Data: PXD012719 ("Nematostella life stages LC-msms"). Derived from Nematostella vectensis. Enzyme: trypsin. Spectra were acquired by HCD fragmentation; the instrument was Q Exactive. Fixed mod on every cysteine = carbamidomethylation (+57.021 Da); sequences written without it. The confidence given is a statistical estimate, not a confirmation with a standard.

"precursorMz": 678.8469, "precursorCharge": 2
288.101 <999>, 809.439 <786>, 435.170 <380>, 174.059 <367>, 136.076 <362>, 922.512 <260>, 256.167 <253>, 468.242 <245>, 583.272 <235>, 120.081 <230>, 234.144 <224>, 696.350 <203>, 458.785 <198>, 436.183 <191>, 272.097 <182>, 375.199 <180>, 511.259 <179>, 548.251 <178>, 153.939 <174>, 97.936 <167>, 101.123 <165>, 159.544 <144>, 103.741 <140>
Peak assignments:
ion	m/z
Imm-F	120.081
b1	174.059
y2	234.144
b2	288.101
int. NFL	375.199
b3	435.170
y4	468.242
b4	548.251
y5	583.272
y6	696.350
y7	809.439
y8	922.512
Top hit: (+42.01)-MNFLLLDSFSK - firm, 99%
Mods: acetylation on the N-terminus | Chemical formula: C63H97N13O18S | Precursor error: -0.2 ppm | Matched intensity: 67% | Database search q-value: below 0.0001 | Source protein: SCP domain-containing protein (NEMVEDRAFT_v1g82977, A7RI97) | Species: Nematostella vectensis | Residues whose order the peaks leave open: S8-F9, S10-K11